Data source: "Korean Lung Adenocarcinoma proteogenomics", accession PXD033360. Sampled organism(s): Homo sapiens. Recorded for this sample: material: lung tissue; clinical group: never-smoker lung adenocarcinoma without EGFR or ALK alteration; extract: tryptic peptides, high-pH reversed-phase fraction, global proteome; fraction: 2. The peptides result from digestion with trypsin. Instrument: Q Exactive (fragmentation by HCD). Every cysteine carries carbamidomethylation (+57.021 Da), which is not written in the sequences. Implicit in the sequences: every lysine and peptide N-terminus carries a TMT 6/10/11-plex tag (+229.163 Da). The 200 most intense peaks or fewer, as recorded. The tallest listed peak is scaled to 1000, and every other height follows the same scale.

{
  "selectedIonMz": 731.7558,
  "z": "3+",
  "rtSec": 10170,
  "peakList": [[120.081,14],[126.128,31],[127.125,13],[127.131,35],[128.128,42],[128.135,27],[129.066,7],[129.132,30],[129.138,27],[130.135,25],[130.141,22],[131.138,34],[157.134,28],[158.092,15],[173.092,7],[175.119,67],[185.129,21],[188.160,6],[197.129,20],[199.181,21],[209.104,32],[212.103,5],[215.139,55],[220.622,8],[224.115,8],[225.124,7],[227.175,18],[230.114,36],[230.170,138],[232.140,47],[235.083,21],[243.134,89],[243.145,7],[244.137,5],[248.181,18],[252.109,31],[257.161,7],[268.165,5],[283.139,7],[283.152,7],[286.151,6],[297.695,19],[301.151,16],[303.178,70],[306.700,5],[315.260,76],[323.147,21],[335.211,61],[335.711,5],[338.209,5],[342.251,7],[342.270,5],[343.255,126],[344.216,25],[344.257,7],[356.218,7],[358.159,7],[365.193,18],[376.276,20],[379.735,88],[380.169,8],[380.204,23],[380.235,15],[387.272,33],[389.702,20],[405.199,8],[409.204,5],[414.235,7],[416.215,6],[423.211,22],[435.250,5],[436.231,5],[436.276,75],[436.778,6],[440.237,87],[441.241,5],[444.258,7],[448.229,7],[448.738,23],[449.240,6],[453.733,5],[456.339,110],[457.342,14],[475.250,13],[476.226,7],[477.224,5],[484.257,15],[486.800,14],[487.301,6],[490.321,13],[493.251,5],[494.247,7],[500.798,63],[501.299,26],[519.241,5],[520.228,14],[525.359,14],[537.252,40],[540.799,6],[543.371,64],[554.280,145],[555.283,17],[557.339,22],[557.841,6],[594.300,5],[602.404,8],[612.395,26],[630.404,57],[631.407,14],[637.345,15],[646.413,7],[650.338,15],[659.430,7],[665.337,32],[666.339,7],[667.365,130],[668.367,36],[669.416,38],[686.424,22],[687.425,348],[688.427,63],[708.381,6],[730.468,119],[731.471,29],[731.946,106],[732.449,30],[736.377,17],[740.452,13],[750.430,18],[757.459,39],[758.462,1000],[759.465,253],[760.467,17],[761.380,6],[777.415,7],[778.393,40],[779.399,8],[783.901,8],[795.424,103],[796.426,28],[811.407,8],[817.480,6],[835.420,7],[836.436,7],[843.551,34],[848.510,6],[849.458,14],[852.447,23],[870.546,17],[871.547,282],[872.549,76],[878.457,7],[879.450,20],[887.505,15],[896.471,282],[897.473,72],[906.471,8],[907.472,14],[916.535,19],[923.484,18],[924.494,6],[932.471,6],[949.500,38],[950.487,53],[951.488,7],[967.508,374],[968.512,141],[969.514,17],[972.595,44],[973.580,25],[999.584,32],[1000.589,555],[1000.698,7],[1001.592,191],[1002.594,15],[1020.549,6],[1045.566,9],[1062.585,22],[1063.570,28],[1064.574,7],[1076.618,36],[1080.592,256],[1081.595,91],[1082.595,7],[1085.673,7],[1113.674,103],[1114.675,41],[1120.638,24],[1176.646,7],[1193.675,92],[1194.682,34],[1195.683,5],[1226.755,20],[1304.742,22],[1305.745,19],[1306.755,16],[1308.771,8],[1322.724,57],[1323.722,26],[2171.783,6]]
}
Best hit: ILSSGAIEILATQLNHAGR
Est. probability: 0.99
PTMs: only the fixed ones
Monoisotopic mass: 2192.2480 Da
Mass error: -1.1 ppm
Share of listed intensity explained: 84%
Bonds covered: 18 of 18
Source protein: Hemicentin-1 (HMCN1, Q96RW7)
Position in protein: 3946-3964
Precursor neutral mass: 2192.246 Da
Interpreted peaks: 175.119: y1+, 232.140: y2+, 303.178: y3+, 440.237: y4+, 220.622: y4++, 554.280: y5+, 667.365: y6+, 795.424: y7+, 896.471: y8+, 448.738: y8++, 967.508: y9+, 484.257: y9++, 1080.592: y10+, 540.799: y10++, 1193.675: y11+, 1322.724: y12+, 343.255: b1+, 456.339: b2+, 543.371: b3+, 630.404: b4+, 687.425: b5+, 758.462: b6+, 871.547: b7+, 1000.589: b8+, 1113.674: b9+, 1226.755: b10+, 158.092: y1-NH3+, 286.151: y3-NH3+, 423.211: y4-NH3+, 537.252: y5-NH3+, 650.338: y6-NH3+, 778.393: y7-NH3+, 389.702: y7-NH3++, 878.457: y8-H2O+, 879.450: y8-NH3+, 949.500: y9-H2O+, 950.487: y9-NH3+, 475.250: y9-H2O++, 1062.585: y10-H2O+, 1063.570: y10-NH3+, 1176.646: y11-NH3+, 525.359: b3-H2O+, 612.395: b4-H2O+, 669.416: b5-H2O+, 740.452: b6-H2O+, 315.260: a1+, 602.404: a4+, 659.430: a5+, 730.468: a6+, 843.551: a7+, 972.595: a8+, 1085.673: a9+, 129.066: internal-GA, 157.134: internal-AI-CO, 173.092: internal-AT, 185.129: internal-AI, 199.181: internal-IL-CO, 209.104: internal-HA, 212.103: internal-TQ-H2O, 215.139: internal-IE-CO, 224.115: internal-NH-CO, 225.124: internal-IE-H2O, 227.175: internal-IL, 230.114: internal-TQ, 243.134: internal-IE, 252.109: internal-NH, 283.139: internal-ATQ-H2O, 301.151: internal-ATQ, 323.147: internal-NHA, 338.209: internal-IEI-H2O, 356.218: internal-IEI, 365.193: internal-LNH, 380.169: internal-NHAG, 414.235: internal-LATQ, 436.231: internal-LNHA, 493.251: internal-QLNH, 230.170: tag ion, 126.128: tag reporter, 127.125: tag reporter, 127.131: tag reporter, 128.128: tag reporter, 128.135: tag reporter, 129.132: tag reporter, 129.138: tag reporter, 130.135: tag reporter, 130.141: tag reporter, 131.138: tag reporter, 244.137: internal-IE isotope, 344.257: b1+ isotope, 441.241: y4+ isotope, 449.240: y8++ isotope, 457.342: b2+ isotope, 555.283: y5+ isotope, 631.407: b4+ isotope, 668.367: y6+ isotope, 688.427: b5+ isotope, 731.471: a6+ isotope, 759.465: b6+ isotope, 760.467: b6+ 2nd isotope, 779.399: y7-NH3+ isotope, 796.426: y7+ isotope, 872.549: b7+ isotope, 897.473: y8+ isotope, 951.488: y9-NH3+ isotope, 968.512: y9+ isotope, 969.514: y9+ 2nd isotope, 1001.592: b8+ isotope, 1002.594: b8+ 2nd isotope, 1064.574: y10-NH3+ isotope, 1081.595: y10+ isotope, 1082.595: y10+ 2nd isotope, 1114.675: b9+ isotope, 1194.682: y11+ isotope, 1195.683: y11+ 2nd isotope, 1323.722: y12+ isotope